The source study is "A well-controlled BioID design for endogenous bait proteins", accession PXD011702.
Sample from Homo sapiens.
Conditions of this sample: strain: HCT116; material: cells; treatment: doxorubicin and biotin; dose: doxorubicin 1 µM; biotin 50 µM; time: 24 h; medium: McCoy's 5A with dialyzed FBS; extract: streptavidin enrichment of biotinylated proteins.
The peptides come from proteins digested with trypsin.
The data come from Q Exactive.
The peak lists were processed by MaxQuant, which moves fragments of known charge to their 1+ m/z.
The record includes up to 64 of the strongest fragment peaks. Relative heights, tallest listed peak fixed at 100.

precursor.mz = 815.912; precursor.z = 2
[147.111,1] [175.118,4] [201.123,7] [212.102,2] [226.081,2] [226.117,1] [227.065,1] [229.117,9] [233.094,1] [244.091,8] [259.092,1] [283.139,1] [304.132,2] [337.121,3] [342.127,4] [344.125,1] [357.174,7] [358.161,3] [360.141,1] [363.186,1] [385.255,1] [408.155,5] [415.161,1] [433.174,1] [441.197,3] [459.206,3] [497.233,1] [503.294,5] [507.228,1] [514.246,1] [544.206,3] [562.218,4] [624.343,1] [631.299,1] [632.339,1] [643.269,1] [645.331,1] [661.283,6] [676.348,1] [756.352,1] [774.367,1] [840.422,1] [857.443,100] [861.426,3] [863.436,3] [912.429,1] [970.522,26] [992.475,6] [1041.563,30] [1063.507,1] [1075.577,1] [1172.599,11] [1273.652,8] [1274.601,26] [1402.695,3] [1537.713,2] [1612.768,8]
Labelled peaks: 175.118 (y1 +R), 503.294 (y5), 632.339 (y6 +E), 857.443 (y8 +PQ), 970.522 (y9 +L), 1041.563 (y10 +A), 1172.599 (y11 +M), 1273.652 (y12 +T), 1402.695 (y13 +E), 229.117 (b2 +VE), 358.161 (b3 +E), 459.206 (b4 +T), 661.283 (b6 +MA), 774.367 (b7 +L), 840.422 (y8-NH3), 441.197 (b4-H2O), 643.269 (b6-H2O), 756.352 (b7-H2O), 201.123 (a2), 226.117 (internal PQ), 233.094 (internal TM), 259.092 (internal EE), 304.132 (internal TMA), 342.127 (internal EET-H2O), 360.141 (internal EET), 433.174 (internal ETMA)
Best match: VEETMALPQEGSLAR
Probability: 99%
Mods: none
Formula: C68H115N19O25S
Explained intensity: 70%
Backbone bonds with an ion: 9 of 14
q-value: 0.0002
Taxon: Homo sapiens